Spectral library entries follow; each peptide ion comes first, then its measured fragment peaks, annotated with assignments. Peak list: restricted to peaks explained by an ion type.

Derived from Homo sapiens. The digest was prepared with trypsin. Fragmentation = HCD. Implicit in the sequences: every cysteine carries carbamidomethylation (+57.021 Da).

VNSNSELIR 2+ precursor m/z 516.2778
<peaks>
- peak 818.436 100 y7
- peak 932.479 61 y8
- peak 617.362 30 y5
- peak 731.404 27 y6
- peak 214.119 22 b2
- peak 915.452 19 y8-NH3
- peak 175.119 16 y1
- peak 197.092 14 b2-NH3
- peak 401.287 12 y3
- peak 186.124 11 a2
- peak 530.329 10 y4
- peak 202.082 9 int(NS)
- peak 801.408 8 y7-NH3
- peak 288.203 7 y2
- peak 914.470 5 y8-H2O
- peak 174.087 5 int(NS-CO)
- peak 457.738 5 y8-H2O^2
- peak 714.378 5 y6-NH3
- peak 800.427 4 y7-H2O
- peak 301.148 3 b3
- peak 271.176 3 y2-NH3
- peak 458.233 2 y8-NH3^2
- peak 400.715 2 y7-H2O^2
</peaks>
Conf.: confident, 99%